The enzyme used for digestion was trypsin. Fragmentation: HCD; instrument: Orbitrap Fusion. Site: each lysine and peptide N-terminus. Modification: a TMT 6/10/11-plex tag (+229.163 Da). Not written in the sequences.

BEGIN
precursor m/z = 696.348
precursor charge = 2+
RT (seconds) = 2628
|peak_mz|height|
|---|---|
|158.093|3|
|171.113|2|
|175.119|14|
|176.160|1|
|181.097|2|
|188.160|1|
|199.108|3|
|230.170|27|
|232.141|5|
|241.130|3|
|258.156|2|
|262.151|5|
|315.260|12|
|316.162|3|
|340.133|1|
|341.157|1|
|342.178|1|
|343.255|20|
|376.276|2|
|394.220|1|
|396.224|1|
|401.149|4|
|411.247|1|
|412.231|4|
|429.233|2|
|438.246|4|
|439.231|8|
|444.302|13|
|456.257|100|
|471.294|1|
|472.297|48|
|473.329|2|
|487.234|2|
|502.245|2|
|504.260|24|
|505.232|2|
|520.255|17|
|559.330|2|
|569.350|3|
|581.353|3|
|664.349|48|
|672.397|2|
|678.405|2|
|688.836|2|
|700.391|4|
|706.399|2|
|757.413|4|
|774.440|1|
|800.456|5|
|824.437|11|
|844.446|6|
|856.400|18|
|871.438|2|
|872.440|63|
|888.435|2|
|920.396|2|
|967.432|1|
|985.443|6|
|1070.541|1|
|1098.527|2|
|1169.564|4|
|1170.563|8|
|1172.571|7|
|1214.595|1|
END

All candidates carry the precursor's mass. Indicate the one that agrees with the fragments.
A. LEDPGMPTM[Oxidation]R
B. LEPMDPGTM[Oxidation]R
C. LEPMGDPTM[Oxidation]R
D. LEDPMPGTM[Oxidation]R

Option C: LEPMGDPTM[Oxidation]R. The matched b and y ions number 7 for A, 7 for B, 10 for C and 5 for D.

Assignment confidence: near certain, 99%
Assigned peaks:
- 158.093: y1-NH3
- 175.119: y1
- 230.170: tag ion
- 258.156: y2-CH4SO
- 315.260: a1
- 343.255: b1
- 401.149: internal PMGD
- 444.302: a2
- 456.257: y4-CH4SO
- 472.297: b2
- 502.245: y4-H2O
- 520.255: y4
- 569.350: b3
- 664.349: p-CH4SO++
- 672.397: a4
- 700.391: b4
- 757.413: b5
- 844.446: a6
- 856.400: y8-CH4SO
- 872.440: b6
- 920.396: y8
- 985.443: y9-CH4SO
- 1070.541: b8